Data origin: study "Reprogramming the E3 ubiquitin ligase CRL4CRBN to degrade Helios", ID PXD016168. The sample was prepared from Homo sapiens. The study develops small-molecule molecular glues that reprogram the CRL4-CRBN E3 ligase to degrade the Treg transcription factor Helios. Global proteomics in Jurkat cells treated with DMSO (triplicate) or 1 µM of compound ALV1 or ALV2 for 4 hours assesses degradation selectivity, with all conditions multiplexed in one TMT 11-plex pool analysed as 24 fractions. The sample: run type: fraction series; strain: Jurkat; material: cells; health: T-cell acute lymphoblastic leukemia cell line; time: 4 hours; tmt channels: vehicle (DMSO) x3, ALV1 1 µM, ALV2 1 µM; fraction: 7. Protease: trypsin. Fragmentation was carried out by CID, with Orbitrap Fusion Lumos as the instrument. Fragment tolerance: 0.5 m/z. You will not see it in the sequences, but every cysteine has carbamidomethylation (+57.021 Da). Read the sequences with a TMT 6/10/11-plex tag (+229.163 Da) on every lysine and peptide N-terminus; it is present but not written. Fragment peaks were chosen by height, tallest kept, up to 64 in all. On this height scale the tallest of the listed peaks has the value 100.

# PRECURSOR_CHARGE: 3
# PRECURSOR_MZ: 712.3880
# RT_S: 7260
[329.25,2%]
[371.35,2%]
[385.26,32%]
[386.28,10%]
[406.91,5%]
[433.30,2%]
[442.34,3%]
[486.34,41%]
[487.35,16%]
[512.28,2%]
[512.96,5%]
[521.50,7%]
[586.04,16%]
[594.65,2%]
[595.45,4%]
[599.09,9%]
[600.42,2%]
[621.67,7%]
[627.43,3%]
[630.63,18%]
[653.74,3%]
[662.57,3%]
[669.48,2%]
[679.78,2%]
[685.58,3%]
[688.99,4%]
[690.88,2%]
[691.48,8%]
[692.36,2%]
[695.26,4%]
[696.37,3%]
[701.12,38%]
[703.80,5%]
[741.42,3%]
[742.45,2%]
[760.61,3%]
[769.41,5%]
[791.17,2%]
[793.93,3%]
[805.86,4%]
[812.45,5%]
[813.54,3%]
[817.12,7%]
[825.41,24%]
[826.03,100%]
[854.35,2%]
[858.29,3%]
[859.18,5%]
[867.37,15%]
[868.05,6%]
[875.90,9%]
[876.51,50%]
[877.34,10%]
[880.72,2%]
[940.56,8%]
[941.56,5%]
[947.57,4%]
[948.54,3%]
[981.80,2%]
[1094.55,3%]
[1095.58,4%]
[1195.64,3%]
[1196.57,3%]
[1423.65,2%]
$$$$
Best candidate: VLGQNAQTM[Oxidation]AYNITPLR
Match probability: 99%
Monoisotopic mass: 2134.1408 Da
Mass error: +0.7 ppm
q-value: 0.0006
Protein: Cold shock domain-containing protein E1 (CSDE1, O75534)
Protein's organism: Homo sapiens
Observed mass: 2134.142 Da
Termini: one end was not made by the enzyme
Order taken from the database: G3-Q4, Y11-I13, P15-R17
Peak labels:
876.51  y7
486.34  y4
385.26  y3
825.41  b13(2+)
630.63  b10(2+)
487.35  y4 13C
586.04  b9-H2O(2+)
867.37  b14-H2O(2+) or b14-NH3(2+)
877.34  y7 13C
386.28  y3 13C
875.90  b14(2+)
940.56  b7
521.50  b8(2+)
812.45  b6
941.56  b7 13C
947.57  y8
741.42  b5
948.54  y8 13C
627.43  b4
442.34  b2
1195.64  y10
1094.55  y9
662.57  y11(2+)
813.54  b6 13C
512.28  b8-H2O(2+)
329.25  b1
742.45  b5 13C